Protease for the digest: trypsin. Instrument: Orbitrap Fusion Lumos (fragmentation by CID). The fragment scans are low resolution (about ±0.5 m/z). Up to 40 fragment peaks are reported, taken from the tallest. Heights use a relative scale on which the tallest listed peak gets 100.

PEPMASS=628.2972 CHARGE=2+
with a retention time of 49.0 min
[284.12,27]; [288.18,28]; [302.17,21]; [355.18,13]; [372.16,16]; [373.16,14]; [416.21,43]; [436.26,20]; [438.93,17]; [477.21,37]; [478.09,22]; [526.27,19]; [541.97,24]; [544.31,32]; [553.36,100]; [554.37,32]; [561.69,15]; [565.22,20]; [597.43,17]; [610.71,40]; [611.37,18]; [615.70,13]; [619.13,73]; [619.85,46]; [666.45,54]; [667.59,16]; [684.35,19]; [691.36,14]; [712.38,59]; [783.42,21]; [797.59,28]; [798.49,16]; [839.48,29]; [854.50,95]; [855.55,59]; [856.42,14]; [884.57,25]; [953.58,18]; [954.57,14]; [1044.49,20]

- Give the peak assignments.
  {"y(3)": 436.26, "y(4)": 565.22, "y(5)": 712.38, "y(6)": 783.42, "y(7)": 884.57, "b(3)": 372.16, "b(5)": 544.31, "b(6)": 691.36, "b(3)-NH3": 355.18, "b(5)-H2O": 526.27, "p-H2O++": 619.13}

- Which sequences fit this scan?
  {"WGQTAFENFR": "firm, 99%"}

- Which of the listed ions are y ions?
  y3, y4, y5, y6 and y7.